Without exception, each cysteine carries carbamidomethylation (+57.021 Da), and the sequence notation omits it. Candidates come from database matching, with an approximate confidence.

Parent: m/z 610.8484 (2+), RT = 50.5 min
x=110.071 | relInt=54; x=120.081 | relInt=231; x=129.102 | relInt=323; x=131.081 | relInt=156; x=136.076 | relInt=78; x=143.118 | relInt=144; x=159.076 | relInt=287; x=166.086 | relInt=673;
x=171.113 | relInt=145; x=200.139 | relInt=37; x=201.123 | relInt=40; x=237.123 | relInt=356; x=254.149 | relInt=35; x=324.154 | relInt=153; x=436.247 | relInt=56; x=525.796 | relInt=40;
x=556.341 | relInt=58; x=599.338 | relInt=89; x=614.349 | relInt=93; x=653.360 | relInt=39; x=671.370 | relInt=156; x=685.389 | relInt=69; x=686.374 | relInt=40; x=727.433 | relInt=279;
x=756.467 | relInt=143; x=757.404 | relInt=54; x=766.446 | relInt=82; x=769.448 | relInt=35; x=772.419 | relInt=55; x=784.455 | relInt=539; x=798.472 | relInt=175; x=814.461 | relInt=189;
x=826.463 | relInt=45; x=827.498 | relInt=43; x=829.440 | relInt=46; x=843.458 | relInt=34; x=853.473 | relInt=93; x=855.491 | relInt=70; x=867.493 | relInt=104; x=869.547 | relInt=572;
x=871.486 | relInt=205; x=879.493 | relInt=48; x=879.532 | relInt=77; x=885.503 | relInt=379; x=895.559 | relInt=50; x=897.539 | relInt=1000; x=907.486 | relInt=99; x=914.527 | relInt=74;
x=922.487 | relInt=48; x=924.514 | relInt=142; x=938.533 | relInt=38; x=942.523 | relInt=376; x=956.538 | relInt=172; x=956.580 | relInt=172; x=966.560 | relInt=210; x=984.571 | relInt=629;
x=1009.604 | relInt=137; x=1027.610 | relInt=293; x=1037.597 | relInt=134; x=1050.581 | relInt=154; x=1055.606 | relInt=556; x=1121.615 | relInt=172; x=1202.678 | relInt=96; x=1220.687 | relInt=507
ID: VAKKEDLISAF - near certain, 99%
Monoisotopic mass: 1219.6812 Da; Matched intensity: 66%; Source protein: Ribosome maturation protein SBDS (SBDS, Q9Y3A5); Residues: 65-75; Observed mass: 1219.682 Da
Ion assignments:
120.081 → immonium F
131.081 → internal SA-CO
143.118 → a2
159.076 → internal SA
166.086 → y1
171.113 → b2
200.139 → internal AK
201.123 → internal IS
237.123 → y2
324.154 → y3
525.796 → y9++
556.341 → b5
653.360 → b6-H2O
671.370 → b6
766.446 → b7-H2O
784.455 → b7
869.547 → a8
879.532 → b8-H2O
897.539 → b8
922.487 → y8
956.580 → a9
966.560 → b9-H2O
984.571 → b9
1027.610 → a10
1037.597 → b10-H2O
1050.581 → y9
1055.606 → b10
1121.615 → y10
1220.687 → parent

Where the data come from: Sample details: organism: Homo sapiens infected with Mycobacterium bovis BCG; strain: THP-1; material: macrophage-like cells (PMA-differentiated); treatment: infection with BCG-GFP; extract: HLA class I-bound peptides (W6/32 immunoprecipitation); fraction: pooled even HPLC fractions. Protease treatment was omitted before the peptides were measured. Instrument | Orbitrap Fusion Lumos.